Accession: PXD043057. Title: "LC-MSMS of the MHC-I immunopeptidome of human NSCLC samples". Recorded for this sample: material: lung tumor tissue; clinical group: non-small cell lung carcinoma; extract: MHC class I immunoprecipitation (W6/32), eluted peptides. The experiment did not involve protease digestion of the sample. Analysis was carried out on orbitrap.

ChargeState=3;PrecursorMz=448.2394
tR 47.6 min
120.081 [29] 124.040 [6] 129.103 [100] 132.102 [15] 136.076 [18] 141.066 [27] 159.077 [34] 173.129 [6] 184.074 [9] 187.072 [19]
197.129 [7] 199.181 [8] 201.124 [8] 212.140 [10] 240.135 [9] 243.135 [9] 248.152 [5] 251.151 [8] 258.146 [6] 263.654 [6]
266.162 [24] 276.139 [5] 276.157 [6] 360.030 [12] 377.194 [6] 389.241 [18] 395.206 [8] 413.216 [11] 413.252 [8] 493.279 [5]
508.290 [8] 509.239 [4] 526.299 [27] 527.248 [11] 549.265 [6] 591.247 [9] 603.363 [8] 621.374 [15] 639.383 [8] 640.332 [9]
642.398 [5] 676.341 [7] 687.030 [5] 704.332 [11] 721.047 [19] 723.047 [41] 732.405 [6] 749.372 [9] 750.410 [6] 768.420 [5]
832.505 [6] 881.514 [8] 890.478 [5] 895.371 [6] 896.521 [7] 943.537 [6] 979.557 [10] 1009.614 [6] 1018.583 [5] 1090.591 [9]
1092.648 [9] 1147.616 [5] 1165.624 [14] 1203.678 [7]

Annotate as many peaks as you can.
mz,ion
132.102,y1 +L
389.241,y3 +KE
526.299,y4 +H
263.654,y4 2+
639.383,y5 +L
881.514,y7 +EL
1009.614,y8 +K
187.072,b2 +GE
591.247,b5 +M(ox)KE
704.332,b6 +L
243.135,y2-H2O
508.290,y4-H2O
621.374,y5-H2O
1092.648,y9-CH4SO
527.248,b5-CH4SO
640.332,b6-CH4SO
890.478,b8-CH4SO
1147.616,b10-CH4SO
159.077,a2
676.341,a6
377.194,int(HKE-H2O)
395.206,int(HKE)
493.279,int(ELLH)

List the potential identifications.
GEM(ox)KELLHKEL - secure, 99%

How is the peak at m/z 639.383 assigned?
Peak m/z 639.383 -> y5: the last 5 residues (LHKEL), charge 1+.